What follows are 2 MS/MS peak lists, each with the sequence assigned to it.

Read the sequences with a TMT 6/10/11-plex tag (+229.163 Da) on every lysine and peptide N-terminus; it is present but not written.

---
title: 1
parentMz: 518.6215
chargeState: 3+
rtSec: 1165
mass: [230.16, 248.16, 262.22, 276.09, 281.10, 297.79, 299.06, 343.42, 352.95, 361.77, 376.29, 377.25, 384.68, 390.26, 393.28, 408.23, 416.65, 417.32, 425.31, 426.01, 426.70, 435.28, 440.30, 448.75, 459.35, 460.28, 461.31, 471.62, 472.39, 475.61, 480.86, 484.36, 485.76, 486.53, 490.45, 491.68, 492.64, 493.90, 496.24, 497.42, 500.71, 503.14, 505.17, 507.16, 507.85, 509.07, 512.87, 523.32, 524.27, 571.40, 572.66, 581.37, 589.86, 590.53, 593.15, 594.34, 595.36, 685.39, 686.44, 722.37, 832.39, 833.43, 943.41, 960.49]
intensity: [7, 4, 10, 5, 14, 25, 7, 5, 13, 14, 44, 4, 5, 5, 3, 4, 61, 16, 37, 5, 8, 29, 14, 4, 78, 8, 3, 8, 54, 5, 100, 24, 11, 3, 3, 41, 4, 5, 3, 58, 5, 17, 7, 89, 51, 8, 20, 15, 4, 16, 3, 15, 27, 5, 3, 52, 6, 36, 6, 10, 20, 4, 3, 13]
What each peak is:
376.29	y1 +K
523.32	y2 +M[Oxidation]
262.22	y2++
594.34	y3 +A
297.79	y3++
722.37	y4 +Q
361.77	y4++
435.28	y5++ +M[Oxidation]
472.39	b2 +LE
571.40	b3 +V
685.39	b4 +N
832.39	b5 +M[Oxidation]
416.65	b5++
960.49	b6 +Q
480.86	b6++
589.86	b8++ +AM[Oxidation]
512.87	precursor-H2O+++
377.25	y1 M+1
524.27	y2 M+1
595.36	y3 M+1
686.44	b4 M+1
833.43	b5 M+1
Suggested sequence: LEVNM[Oxidation]QAM[Oxidation]K
Reliability: confident

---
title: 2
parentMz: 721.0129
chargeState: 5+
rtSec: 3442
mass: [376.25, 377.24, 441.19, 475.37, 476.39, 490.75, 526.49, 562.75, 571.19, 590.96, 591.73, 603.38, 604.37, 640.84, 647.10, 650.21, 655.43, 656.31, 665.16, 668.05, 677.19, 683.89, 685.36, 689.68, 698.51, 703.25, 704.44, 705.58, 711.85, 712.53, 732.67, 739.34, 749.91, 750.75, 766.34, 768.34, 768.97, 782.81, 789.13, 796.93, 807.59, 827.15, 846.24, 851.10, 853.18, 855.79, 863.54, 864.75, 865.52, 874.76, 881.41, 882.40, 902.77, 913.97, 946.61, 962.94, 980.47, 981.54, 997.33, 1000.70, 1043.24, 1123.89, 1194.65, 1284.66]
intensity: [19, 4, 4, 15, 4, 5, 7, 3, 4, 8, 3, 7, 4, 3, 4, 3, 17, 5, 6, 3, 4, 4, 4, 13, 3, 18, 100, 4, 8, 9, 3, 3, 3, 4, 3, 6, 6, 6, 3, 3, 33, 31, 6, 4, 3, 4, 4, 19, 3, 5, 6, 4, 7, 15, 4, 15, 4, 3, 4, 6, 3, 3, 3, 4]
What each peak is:
376.25	y1 +K
475.37	y2 +V
603.38	y3 +Q
863.54	y5 +FL
689.68	y13+++
766.34	b4
881.41	b5 +D
980.47	b6 +V
590.96	b8++ +AE
655.43	b9++ +E
476.39	y2 M+1
882.40	b5 M+1
Suggested sequence: FYPEDVAEELIQDITQKLFFLQVK
Reliability: confident

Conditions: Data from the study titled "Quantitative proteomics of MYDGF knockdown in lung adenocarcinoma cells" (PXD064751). Derived from Homo sapiens. Protease for the digest: trypsin. Spectra were acquired by CID fragmentation; the instrument was Orbitrap Fusion Lumos. Fragment masses are of low resolution, good to about 0.5 m/z.